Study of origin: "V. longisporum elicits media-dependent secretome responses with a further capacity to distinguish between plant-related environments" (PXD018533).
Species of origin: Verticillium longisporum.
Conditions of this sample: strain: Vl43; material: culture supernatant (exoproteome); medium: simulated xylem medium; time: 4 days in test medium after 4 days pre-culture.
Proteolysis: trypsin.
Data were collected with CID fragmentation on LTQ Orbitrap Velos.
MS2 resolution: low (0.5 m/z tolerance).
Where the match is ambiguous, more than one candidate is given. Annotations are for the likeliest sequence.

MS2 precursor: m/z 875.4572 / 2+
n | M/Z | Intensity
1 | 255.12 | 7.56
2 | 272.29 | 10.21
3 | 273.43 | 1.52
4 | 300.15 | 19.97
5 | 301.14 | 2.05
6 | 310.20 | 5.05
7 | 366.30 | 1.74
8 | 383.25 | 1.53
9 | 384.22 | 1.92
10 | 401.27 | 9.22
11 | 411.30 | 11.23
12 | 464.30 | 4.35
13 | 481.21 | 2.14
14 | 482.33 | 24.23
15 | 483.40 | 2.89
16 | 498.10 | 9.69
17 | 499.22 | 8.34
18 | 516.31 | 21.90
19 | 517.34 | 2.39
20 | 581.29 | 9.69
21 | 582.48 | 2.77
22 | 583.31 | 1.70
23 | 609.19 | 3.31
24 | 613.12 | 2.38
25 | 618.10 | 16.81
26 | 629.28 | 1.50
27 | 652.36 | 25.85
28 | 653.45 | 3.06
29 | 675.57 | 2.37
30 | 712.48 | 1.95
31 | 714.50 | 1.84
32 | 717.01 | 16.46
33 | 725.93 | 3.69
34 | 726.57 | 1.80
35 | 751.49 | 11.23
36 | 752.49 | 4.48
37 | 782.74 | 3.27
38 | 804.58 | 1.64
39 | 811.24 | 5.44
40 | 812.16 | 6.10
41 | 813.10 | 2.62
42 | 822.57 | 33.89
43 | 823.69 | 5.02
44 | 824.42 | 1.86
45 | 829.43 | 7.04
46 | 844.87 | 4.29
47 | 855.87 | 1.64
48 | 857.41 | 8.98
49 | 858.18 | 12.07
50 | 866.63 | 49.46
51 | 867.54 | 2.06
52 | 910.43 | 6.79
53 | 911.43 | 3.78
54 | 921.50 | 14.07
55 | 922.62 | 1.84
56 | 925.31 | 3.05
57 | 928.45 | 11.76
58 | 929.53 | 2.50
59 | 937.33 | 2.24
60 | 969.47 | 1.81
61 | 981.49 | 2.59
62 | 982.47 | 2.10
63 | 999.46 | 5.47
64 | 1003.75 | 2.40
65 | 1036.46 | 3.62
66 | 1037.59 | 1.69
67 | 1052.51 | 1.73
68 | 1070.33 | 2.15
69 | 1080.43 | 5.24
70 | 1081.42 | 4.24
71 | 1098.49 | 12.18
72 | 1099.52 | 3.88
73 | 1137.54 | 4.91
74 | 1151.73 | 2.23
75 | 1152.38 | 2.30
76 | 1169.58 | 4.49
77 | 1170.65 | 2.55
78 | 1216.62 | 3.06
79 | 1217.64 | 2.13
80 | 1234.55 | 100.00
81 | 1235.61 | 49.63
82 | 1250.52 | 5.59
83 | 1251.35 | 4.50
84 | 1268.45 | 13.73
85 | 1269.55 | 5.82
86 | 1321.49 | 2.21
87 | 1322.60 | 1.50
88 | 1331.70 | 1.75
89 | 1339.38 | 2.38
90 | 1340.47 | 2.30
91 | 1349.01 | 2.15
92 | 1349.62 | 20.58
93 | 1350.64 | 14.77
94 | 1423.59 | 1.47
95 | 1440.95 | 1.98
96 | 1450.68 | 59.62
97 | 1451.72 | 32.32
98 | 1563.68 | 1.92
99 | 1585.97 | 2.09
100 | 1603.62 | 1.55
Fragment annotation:
* 310.20 = y2 +YK
* 411.30 = y3 +T
* 482.33 = y4 +A
* 581.29 = y5 +V
* 652.36 = y6 +A
* 751.49 = y7 +V
* 822.57 = y8 +A
* 921.50 = y9 +V
* 1036.46 = y10 +D
* 1137.54 = y11 +T
* 1234.55 = y12 +P
* 618.10 = y12++
* 1349.62 = y13 +D
* 675.57 = y13++
* 1450.68 = y14 +T
* 725.93 = y14++
* 300.15 = b2 +WL
* 401.27 = b3 +T
* 516.31 = b4 +D
* 613.12 = b5 +P
* 829.43 = b7 +TD
* 928.45 = b8 +V
* 999.46 = b9 +A
* 1098.49 = b10 +V
* 1169.58 = b11 +A
* 1268.45 = b12 +V
* 464.30 = y4-H2O
* 1216.62 = y12-H2O
* 717.01 = y14-H2O++
* 498.10 = b4-H2O
* 811.24 = b7-H2O
* 910.43 = b8-H2O
* 981.49 = b9-H2O
* 1080.43 = b10-H2O
* 1250.52 = b12-H2O
* 272.29 = a2
* 866.63 = parent-H2O++
* 483.40 = y4 isotope
* 517.34 = b4 isotope
* 582.48 = y5 isotope
* 653.45 = y6 isotope
* 752.49 = y7 isotope
* 823.69 = y8 isotope
* 911.43 = b8-H2O isotope
* 922.62 = y9 isotope
* 929.53 = b8 isotope
* 1037.59 = y10 isotope
* 1081.42 = b10-H2O isotope
* 1099.52 = b10 isotope
* 1170.65 = b11 isotope
* 1235.61 = y12 isotope
* 1251.35 = b12-H2O isotope
* 1269.55 = b12 isotope
* 1350.64 = y13 isotope
* 1451.72 = y14 isotope
Ranking:
#1 WLTDPTDVAVAVATYK [0.99]
Calculated monoisotopic mass: 1748.8985 Da
Error: +0.8 ppm
Matched intensity: 85%
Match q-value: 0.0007
Neutral mass: 1748.900 Da
Peptide ends: one end was not made by the enzyme
Order taken from the database: W1-L2, Y15-K16